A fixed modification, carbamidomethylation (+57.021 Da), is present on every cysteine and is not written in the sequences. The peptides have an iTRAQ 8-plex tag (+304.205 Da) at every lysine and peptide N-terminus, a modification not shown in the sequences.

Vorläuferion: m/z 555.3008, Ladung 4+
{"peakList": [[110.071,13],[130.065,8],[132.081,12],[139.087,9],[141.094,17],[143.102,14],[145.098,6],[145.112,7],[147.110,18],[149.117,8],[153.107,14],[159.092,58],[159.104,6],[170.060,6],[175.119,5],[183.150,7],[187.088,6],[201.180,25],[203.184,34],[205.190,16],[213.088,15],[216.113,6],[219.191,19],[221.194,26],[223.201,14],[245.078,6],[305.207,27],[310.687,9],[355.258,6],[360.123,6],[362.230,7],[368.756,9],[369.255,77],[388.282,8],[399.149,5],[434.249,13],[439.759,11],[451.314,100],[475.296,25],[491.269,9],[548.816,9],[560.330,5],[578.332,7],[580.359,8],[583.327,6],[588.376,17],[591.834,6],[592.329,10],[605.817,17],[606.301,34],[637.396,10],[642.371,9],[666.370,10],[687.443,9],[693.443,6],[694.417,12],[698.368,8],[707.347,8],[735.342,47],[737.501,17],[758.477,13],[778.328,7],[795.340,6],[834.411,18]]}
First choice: KPDM[Oxidation]SPDEGWK
Posterior probability: 0.99
Mods: oxidation on M4; Precursor mass error: -5.7 ppm; Explained intensity: 38%; Backbone bonds with an ion: 8 of 10; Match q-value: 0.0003; Measured neutral mass: 2217.174 Da
Matched peaks: 451.314 [y1]; 637.396 [y2]; 694.417 [y3]; 737.501 [b1]; 369.255 [b1++]; 475.296 [b3++]; 548.816 [b4++]; 592.329 [b5++]; 698.368 [b7++]; 310.687 [y2-NH3++]; 583.327 [b5-H2O++]; 360.123 [int. PDM[Oxidation]]; 399.149 [int. PDEG]; 159.092 [imm W]; 305.207 [whole tag]
Probably co-isolated: GEDEVVTSSHLAVHK (4+), giving 588.376 [y2]; 606.301 [b3]; 687.443 [y3]; 735.342 [b4]; 758.477 [y4]; 834.411 [b5]

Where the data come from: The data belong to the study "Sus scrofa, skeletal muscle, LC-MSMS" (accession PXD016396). Organism: Sus scrofa domesticus. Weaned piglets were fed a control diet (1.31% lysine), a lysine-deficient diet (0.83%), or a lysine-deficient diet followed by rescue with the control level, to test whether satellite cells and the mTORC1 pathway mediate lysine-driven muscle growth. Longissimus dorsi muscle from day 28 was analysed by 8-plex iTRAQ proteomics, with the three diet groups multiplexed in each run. Sample conditions: run type: fraction series; strain: Duroc x Landrace x Large White crossbred; material: longissimus dorsi skeletal muscle; multiplexed diets: control (1.31% lysine), lysine deficiency (0.83% lysine), lysine rescue, pooled reference; fraction: 8. Peptides were produced with trypsin as the protease. The measurements used Orbitrap Fusion as the mass spectrometer and HCD for fragmentation.